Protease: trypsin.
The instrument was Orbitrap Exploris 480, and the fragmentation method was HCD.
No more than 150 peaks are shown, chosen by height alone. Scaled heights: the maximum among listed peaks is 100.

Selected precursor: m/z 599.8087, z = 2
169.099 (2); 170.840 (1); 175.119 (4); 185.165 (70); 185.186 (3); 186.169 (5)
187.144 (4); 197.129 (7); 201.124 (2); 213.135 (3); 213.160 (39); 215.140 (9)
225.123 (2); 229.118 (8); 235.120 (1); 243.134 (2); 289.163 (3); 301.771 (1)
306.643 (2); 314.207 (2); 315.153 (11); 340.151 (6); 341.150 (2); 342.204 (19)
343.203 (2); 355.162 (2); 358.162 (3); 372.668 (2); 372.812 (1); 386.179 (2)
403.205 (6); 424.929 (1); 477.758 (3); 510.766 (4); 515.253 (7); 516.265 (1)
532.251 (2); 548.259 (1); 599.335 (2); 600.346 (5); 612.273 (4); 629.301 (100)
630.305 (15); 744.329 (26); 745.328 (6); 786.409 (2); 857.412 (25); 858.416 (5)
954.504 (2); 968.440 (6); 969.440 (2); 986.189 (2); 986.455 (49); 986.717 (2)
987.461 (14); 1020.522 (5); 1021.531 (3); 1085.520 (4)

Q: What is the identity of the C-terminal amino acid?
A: Residue: arginine (R).

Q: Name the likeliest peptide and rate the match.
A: LVEIDPENGGR [99%]

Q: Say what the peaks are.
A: y1+ +R = 175.119, y3+ +GG = 289.163, y4+ +N = 403.205, y5+ +E = 532.251, y6+ +P = 629.301, y6++ = 315.153, y7+ +D = 744.329, y7++ = 372.668, y8+ +I = 857.412, y9+ +E = 986.455, y10+ +V = 1085.520, b2+ +LV = 213.160, b3+ +E = 342.204, y4-NH3+ = 386.179, y6-NH3+ = 612.273, y6-NH3++ = 306.643, y9-H2O+ = 968.440, a2+ = 185.165, a3+ = 314.207, int VE-CO = 201.124, int EI-CO = 215.140, int EI-H2O = 225.123, int VE = 229.118, int EI = 243.134, int EID-H2O = 340.151, int EID = 358.162, a2+ isotope = 186.169, y6+ isotope = 630.305, y7+ isotope = 745.328, y8+ isotope = 858.416, y9-H2O+ isotope = 969.440, y9+ isotope = 987.461

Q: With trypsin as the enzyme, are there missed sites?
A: No, none.